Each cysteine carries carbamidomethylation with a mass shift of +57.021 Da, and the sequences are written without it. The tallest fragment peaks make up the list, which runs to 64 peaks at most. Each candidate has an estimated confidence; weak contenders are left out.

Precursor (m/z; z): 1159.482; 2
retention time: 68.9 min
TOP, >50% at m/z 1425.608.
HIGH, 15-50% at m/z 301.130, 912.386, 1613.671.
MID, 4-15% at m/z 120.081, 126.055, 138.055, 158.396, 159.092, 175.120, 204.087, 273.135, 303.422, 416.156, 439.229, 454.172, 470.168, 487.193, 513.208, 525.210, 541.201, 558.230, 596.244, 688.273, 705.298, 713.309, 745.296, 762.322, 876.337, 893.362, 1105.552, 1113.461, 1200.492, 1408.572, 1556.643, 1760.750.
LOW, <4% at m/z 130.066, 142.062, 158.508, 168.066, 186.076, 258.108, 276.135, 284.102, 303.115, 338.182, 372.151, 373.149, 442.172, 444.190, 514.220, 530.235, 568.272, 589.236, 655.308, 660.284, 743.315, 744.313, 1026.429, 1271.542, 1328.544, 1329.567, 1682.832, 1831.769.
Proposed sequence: NWDAAFGMPGASSNPCSETYR
Assignment confidence: confident, 99%
Calculated monoisotopic mass: 2316.9528 Da; Matched intensity: 78%; Backbone bonds with an ion: 18 of 20; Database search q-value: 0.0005; Protein: Carboxypeptidase A1 (Cpa1, Q7TPZ8); Location: 256-276; Organism: Mus musculus; Order not shown by the fragments: N1-W2, P15-C16
Annotation: immonium F (120.081); immonium W (159.092); y1 (175.120); DAA internal (258.108); a2 (273.135); AFG internal (276.135); b2-NH3 (284.102); b2 (301.130); y2 (338.182); WDA internal (373.149); b3 (416.156); y3 (439.229); WDAA internal (444.190); b4-NH3 (470.168); b4 (487.193); a5 (530.235); b5-NH3 (541.201); b5 (558.230); y4 (568.272); y5 (655.308); b6-NH3 (688.273); b6 (705.298); y13(2+) (713.309); b7-H2O (744.313); b7-NH3 (745.296); b7 (762.322); b8-NH3 (876.337); b8 (893.362); y7 (912.386); y8 (1026.429); y9 (1113.461); y10 (1200.492); y11 (1271.542); y12 (1328.544); y13-NH3 (1408.572); y13 (1425.608); y14 (1556.643); y15 (1613.671); y16 (1760.750); y17 (1831.769)

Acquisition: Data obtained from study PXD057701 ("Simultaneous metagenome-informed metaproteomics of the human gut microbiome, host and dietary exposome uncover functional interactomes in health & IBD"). Species in the dataset: Homo sapiens and Mus musculus. Enzymatic digestion was performed using trypsin. Fragment ions were generated by HCD.